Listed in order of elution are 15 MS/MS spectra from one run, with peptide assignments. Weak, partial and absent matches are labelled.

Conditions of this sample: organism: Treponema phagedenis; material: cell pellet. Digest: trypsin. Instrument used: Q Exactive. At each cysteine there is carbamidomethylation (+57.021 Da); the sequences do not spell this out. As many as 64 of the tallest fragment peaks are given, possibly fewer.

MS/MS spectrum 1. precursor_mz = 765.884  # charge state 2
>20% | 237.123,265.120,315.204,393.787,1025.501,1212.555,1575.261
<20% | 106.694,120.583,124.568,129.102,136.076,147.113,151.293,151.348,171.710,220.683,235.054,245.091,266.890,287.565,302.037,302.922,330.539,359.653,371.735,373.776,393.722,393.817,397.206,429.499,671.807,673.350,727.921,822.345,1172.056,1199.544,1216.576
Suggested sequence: TYLQNTHTQEPAK [0.90]
Explained intensity: 45% | Protein: Cytidylyltransferase (FUT82_00120, A0A0B7GWJ9) | Position in protein: 213-225 | Neutral mass: 1529.753 Da | Residues whose order the peaks leave open: T1-Y2, L3-Q4, N5-H7, T8-E10, P11-A12
Interpreted peaks:
237.123	a2
265.120	b2
315.204	y3
1025.501	y9
1216.576	b10
1199.544	b10-NH3
673.350	y6
147.113	y1
129.102	y1-H2O
136.076	imm. Y

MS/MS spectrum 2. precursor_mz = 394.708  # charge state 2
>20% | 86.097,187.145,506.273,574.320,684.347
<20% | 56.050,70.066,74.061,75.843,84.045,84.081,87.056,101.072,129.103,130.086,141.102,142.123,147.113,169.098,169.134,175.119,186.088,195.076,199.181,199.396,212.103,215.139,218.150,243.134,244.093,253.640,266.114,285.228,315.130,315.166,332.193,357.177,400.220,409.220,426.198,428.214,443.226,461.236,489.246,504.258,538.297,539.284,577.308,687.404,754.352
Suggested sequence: NPAPSFR [0.90]
Explained intensity: 11% | Neutral mass: 787.401 Da | Residues whose order the peaks leave open: N1-P2, S5-F6
Interpreted peaks:
506.273	y4
70.066	imm. P
577.308	y5
212.103	b2
195.076	b2-NH3
87.056	a1
266.114	b3-NH3
175.119	y1
253.640	y4^2
489.246	y4-NH3
409.220	y3
Likely co-fragmented peptide: TLLENAK, 2+, precursor 394.73. Ions: y1 147.113, b2 215.139, y2 218.150, y3 332.193, y4 461.236, y5 574.320, y6 687.404

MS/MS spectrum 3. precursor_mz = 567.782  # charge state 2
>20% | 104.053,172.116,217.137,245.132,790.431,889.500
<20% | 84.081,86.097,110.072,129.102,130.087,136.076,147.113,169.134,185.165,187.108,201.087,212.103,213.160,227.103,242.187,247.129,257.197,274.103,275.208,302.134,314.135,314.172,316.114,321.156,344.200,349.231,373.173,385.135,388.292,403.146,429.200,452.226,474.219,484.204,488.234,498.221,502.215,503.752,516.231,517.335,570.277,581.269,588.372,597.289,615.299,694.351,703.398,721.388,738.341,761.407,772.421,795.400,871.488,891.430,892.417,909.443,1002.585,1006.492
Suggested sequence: GAPNTLENYR [0.90]
Explained intensity: 10% | Neutral mass: 1133.549 Da | Residues whose order the peaks leave open: G1-A2, N8-R10
Interpreted peaks:
86.097	imm. L/I
795.400	y6
909.443	y7
581.269	y4
452.226	y3
694.351	y5
892.417	y7-NH3
1006.492	y8
321.156	y2-NH3
136.076	imm. Y
503.752	y8^2
891.430	y7-H2O
Likely co-fragmented peptide: MLVSDAELKK, 2+, precursor 567.32. Ions: y1 147.113, b2 245.132, y2 275.208, b3 344.200, y3 388.292, y4 517.335, y5 588.372, y6 703.398, y7 790.431, y8 889.500, y9 1002.585

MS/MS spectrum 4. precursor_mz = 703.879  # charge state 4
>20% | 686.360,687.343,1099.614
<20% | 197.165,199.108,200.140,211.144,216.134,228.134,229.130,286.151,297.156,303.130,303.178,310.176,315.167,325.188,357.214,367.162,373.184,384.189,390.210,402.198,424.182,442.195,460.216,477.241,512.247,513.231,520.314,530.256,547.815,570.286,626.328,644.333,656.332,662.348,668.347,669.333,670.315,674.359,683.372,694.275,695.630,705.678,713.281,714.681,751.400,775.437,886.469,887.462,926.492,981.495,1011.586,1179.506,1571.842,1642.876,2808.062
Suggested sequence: KIDPSDKAALMAAGESKPVQPSAPIYK [0.90]
Explained intensity: 23% | Protein: Probable endolytic peptidoglycan transglycosylase RlpA (rlpA, A0A0B7H2L3) | Position in protein: 118-144 | Neutral mass: 2811.487 Da | Residues whose order the peaks leave open: K1-D3, P4-D6, K7-A9, A13-K17, P18-Q20, P21-A23, P24-I25, Y26-K27
Interpreted peaks:
1099.614	y10
775.437	y7
520.314	y4
1642.876	y16
310.176	y2
357.214	b3
1571.842	y15
887.462	y17^2
384.189	internal QPSA
656.332	b6
886.469	y8-NH3
325.188	internal PVQ
926.492	b9
402.198	internal SDKA
315.167	internal DKA
570.286	internal PSDKAA

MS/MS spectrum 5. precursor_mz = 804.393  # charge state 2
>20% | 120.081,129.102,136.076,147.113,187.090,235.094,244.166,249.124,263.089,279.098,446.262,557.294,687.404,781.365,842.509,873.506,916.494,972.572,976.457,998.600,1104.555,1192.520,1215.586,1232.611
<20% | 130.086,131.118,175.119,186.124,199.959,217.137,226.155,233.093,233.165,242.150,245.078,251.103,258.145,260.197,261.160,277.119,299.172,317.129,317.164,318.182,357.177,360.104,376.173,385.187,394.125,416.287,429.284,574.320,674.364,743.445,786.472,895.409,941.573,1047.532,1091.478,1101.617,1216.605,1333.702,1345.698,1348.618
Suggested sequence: MMLQGMLENMGKPK [0.99]
Explained intensity: 38% | Protein: TraB/GumN family protein (FUT82_10510, A0A0B7GUG8) | Position in protein: 97-110 | Neutral mass: 1606.771 Da | Residues whose order the peaks leave open: L7-E8, N9-M10, G11-K12
Interpreted peaks:
1104.555	y10
263.089	b2
235.094	a2
244.166	y2
129.102	y1-H2O
1215.586	y11-NH3
147.113	y1
1232.611	y11
916.494	y8
1345.698	y12
299.172	internal LQG
674.364	y6
357.177	internal LEN
376.173	b3
1047.532	y9
130.086	y1-NH3
226.155	y2-H2O
317.129	internal QGM
429.284	y4
245.078	b2-H2O
317.164	internal MGK
Likely co-fragmented peptide: YDDNEVSVIQGIEK, 2+, precursor 804.90. Ions: b2 279.098, b3 394.125, y4 446.262, y5 574.320, y6 687.404, y7 786.472, y8 873.506, y9 972.572, y10 1101.617

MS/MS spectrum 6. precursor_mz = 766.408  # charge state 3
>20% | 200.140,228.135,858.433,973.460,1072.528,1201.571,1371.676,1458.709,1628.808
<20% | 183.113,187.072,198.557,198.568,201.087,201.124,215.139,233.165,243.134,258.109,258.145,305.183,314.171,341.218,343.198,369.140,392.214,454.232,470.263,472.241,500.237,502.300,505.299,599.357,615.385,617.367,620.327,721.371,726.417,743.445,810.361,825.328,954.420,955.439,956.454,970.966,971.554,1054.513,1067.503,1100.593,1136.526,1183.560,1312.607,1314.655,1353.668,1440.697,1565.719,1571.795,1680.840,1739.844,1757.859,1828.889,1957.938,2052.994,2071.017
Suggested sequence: LFDKLPPEEQEDLQIQNLK [0.90]
Explained intensity: 5% | Neutral mass: 2296.202 Da | Residues whose order the peaks leave open: L1-L5, P6-Q10, D12-L13, Q16-K19
Interpreted peaks:
617.367	b5
1680.840	y14
615.385	y5
1100.593	y9
971.554	y8
233.165	a2
502.300	y4
599.357	b5-H2O
726.417	y6-NH3
743.445	y6
Likely co-fragmented peptide: NILEAEGISGIEVDHTDLSSAK, 3+, precursor 766.72. Ions: b2 228.135, y3 305.183, b3 341.218, y4 392.214, b4 470.263, y5 505.299, y6 620.327, y7 721.371, y8 858.433, y9 973.460, y10 1072.528, y11 1201.571, y12 1314.655, y13 1371.676, y14 1458.709, y15 1571.795, y16 1628.808, y17 1757.859, y18 1828.889, y19 1957.938, y20 2071.017

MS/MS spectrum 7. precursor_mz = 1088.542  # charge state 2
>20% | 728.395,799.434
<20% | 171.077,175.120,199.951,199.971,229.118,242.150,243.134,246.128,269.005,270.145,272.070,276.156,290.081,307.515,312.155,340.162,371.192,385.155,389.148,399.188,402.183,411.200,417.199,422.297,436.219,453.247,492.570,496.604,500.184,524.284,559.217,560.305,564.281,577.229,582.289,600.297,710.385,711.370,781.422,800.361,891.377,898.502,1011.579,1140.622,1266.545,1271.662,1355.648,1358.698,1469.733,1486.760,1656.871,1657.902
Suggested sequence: STVECLQSMELVAPAGNLEK [0.99]
Explained intensity: 85% | Protein: Peptidase, U32 family (TPHV1_40147, A0A0B7GVE1) | Position in protein: 2-21 | Neutral mass: 2175.069 Da | Residues whose order the peaks leave open: S1-E4, P14-A15, G16-L18, E19-K20
Interpreted peaks:
728.395	y7
799.434	y8
898.502	y9
1140.622	y11
1358.698	y13
560.305	y5
1011.579	y10
1486.760	y14
711.370	y7-NH3
270.145	b3-H2O
582.289	internal PAGNLE
1469.733	y14-NH3
453.247	internal PAGNL
710.385	y7-H2O
1271.662	y12
402.183	internal CLQ
340.162	internal PAGN
276.156	y2
242.150	internal LQ
781.422	y8-H2O
417.199	b4
559.217	b5-H2O
577.229	b5
229.118	internal VE
800.361	b7-H2O
389.148	internal VEC
290.081	internal EC
272.070	internal EC-H2O
243.134	internal EL
399.188	b4-H2O
171.077	b2-H2O

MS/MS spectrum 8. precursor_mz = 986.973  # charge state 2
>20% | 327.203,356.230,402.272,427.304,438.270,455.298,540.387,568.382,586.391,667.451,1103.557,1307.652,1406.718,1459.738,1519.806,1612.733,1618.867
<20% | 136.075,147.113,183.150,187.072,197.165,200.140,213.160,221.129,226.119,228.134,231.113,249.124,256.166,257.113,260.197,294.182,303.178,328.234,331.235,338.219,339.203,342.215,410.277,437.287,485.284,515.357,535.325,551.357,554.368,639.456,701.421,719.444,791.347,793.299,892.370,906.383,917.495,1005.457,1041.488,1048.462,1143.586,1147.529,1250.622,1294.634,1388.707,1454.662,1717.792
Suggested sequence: FTISACGSDGEEAIQLFK [0.90]
Explained intensity: 6% | Protein: Response regulator receiver domain protein (FUT82_15290, A0A0B7GZ95) | Position in protein: 25-42 | Neutral mass: 1971.931 Da | Residues whose order the peaks leave open: F1-T2, I3-E12, A13-I14, Q15-L16
Interpreted peaks:
147.113	y1
719.444	y6
249.124	b2
231.113	b2-H2O
294.182	y2
221.129	a2
535.325	y4
Likely co-fragmented peptide: KNIVIVGFDATDDAIAAIK, 2+, precursor 987.55. Ions: y2 260.197, y3 331.235, b3 356.230, y4 402.272, b4 455.298, y5 515.357, b5 568.382, y6 586.391, b6 667.451, y7 701.421, y9 917.495, y11 1103.557, y12 1250.622, y13 1307.652, b13 1388.707, y14 1406.718, b14 1459.738, y15 1519.806, y16 1618.867

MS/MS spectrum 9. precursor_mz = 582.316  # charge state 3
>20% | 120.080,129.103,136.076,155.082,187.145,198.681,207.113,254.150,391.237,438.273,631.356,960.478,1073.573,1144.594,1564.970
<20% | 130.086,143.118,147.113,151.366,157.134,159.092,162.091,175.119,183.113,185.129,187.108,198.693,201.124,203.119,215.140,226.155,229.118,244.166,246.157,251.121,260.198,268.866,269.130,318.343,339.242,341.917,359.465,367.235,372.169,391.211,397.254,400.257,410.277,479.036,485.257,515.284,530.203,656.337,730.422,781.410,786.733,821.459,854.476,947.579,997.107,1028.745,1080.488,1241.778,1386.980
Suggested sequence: SFPGVLALDDVSFHLK [0.99]
Explained intensity: 43% | Neutral mass: 1743.926 Da | Residues whose order the peaks leave open: S1-L6, S12-F13
Interpreted peaks:
207.113	a2
120.080	imm. F
254.150	internal PGV
631.356	y5
438.273	internal PGVLA
960.478	y8
129.103	y1-H2O
1073.573	y9
1144.594	y10
730.422	y6
147.113	y1
397.254	y3
130.086	y1-NH3
260.198	y2
367.235	internal PGVL
372.169	internal SFH

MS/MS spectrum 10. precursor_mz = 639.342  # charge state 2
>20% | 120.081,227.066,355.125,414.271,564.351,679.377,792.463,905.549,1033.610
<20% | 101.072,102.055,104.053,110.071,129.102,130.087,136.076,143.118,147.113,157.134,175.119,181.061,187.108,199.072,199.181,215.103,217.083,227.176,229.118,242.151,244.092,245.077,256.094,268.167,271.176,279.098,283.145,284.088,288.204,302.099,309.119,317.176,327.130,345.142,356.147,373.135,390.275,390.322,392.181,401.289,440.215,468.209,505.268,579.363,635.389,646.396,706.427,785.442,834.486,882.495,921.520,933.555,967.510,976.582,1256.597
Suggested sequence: EDGALIDYLLR [0.99]
Explained intensity: 69% | Protein: Flavin-dependent thymidylate synthase (thyX, A0AAE6IWR5) | Position in protein: 54-64 | Neutral mass: 1276.669 Da | Residues whose order the peaks leave open: E1-D2
Interpreted peaks:
792.463	y6
679.377	y5
564.351	y4
905.549	y7
1033.610	y9
355.125	b4-H2O
227.066	b2-H2O
284.088	b3-H2O
175.119	y1
136.076	imm. Y
302.099	b3
392.181	internal IDY
244.092	internal DGA
271.176	y2-NH3
345.142	a4
401.289	y3
288.204	y2
199.181	internal LI-CO
102.055	a1
373.135	b4
976.582	y8
217.083	a2
245.077	b2
505.268	internal LIDY
227.176	internal LI
279.098	internal DY
242.151	internal GAL
468.209	b5-H2O
229.118	internal ID

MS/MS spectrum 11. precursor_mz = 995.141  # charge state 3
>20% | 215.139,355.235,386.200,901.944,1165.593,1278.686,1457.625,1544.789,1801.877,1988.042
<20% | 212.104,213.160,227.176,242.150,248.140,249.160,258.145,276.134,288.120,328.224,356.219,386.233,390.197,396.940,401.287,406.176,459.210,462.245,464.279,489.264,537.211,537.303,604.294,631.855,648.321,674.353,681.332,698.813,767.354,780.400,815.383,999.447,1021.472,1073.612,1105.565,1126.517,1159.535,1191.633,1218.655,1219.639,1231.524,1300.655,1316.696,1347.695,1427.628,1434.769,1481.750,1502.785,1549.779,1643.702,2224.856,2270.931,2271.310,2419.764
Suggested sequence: ILQFFETPNIHWPETMMTYDVNEK [0.90]
Explained intensity: 20% | Neutral mass: 2982.401 Da | Residues whose order the peaks leave open: F4-H11, P13-E14, T15-M16, M17-T18, N22-K24
Interpreted peaks:
1457.625	y12
355.235	b3
1231.524	y10
1643.702	y13
227.176	b2
390.197	y3
604.294	y5
999.447	y8
767.354	y6
258.145	y2-H2O
489.264	y4

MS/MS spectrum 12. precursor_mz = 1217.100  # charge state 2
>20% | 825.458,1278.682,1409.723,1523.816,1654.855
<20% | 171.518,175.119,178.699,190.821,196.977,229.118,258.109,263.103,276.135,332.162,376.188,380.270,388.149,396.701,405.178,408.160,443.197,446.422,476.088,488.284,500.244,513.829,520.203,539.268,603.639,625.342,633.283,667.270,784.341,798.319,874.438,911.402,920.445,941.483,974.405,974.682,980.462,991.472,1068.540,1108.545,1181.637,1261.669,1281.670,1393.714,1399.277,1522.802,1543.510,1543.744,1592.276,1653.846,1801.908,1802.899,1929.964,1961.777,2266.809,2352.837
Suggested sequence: IDFQEFMIMPLGADSIHEAIR [0.99]
Explained intensity: 63% | Protein: Enolase (eno, A0AAE6M6D2) | Position in protein: 160-180 | Neutral mass: 2432.185 Da | Residues whose order the peaks leave open: I1-D2, G12-D14, S15-I16, E18-I20
Interpreted peaks:
1278.682	y12
1409.723	y13
825.458	y7
1522.802	y14
405.178	internal FQE
520.203	internal DFQE
258.109	internal QE
276.135	internal FQ
1653.846	y15
911.402	b7
1068.540	y10
1261.669	y12-NH3
1929.964	y17
633.283	b5
625.342	y5
376.188	b3
229.118	b2
408.160	internal EFM
1181.637	y11
263.103	internal DF
488.284	y4
175.119	y1

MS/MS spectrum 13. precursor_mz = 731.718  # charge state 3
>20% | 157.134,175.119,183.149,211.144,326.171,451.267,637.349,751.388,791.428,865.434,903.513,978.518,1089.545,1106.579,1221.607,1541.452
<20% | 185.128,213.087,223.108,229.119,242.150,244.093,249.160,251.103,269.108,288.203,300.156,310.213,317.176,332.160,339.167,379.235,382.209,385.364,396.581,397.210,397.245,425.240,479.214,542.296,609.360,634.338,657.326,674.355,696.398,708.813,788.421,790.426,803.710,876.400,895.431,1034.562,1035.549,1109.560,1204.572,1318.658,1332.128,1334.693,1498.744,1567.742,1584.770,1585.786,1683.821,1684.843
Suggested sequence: AIDPIVSYIDQLNNWYIR [0.99]
Explained intensity: 74% | Protein: Isoleucine--tRNA ligase (ileS, A0AAE6ITW3) | Position in protein: 744-761 | Neutral mass: 2192.132 Da | Residues whose order the peaks leave open: A1-I2, I5-V6
Interpreted peaks:
865.434	y6
1221.607	y9
157.134	a2
1106.579	y8
978.518	y7
183.149	internal PI-CO
451.267	y3
751.388	y5
175.119	y1
211.144	internal PI
1089.545	y8-NH3
326.171	internal IDP
637.349	y4
1204.572	y9-NH3
185.128	b2
1585.786	y12 isotope
300.156	b3
310.213	internal PIV
1584.770	y12
244.093	internal DQ
223.108	internal SY-CO
288.203	y2
397.210	b4
1334.693	y10
251.103	internal SY
213.087	internal DP
425.240	internal DPIV
609.360	b6
397.245	internal PIVS
1567.742	y12-NH3
696.398	b7
479.214	internal SYID
229.119	internal ID
Likely co-fragmented peptide: LGANAMLGVSMAVAR, 2+, precursor 730.89. Ions: b3 242.150, y6 634.338, y8 790.426, y9 903.513

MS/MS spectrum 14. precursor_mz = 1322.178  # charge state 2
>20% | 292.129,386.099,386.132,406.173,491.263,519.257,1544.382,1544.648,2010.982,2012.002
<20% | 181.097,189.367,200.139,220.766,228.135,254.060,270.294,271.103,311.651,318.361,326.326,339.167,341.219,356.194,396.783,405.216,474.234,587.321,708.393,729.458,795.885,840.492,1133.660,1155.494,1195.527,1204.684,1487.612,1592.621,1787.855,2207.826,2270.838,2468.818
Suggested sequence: YQNLLPEGFFDDAYIQLEQVLK [0.90]
Explained intensity: 47% | Neutral mass: 2642.341 Da | Residues whose order the peaks leave open: Y1-Q2, P6-D12, Y14-Q16, L17-K22
Interpreted peaks:
2012.002	y17
292.129	b2
406.173	b3
519.257	b4
491.263	a4
341.219	internal NLL
356.194	internal QNL
1204.684	y10
228.135	internal NL
1133.660	y9
729.458	y6
405.216	internal YIQ
200.139	internal NL-CO

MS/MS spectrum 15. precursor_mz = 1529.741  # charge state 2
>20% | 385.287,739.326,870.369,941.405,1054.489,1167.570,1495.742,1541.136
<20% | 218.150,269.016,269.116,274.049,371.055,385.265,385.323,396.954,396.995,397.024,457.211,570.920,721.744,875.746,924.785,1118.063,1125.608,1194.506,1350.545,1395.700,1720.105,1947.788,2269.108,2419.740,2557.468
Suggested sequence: ISSADPSNSSSAFAQLTNILLAMGGYEDAK [0.60] / other [0.40]
Neutral mass: 3057.467 Da
Interpreted peaks:
941.405	y9
739.326	y7
870.369	y8
1054.489	y10
1167.570	y11
1495.742	y14
2269.108	y22-H2O
218.150	y2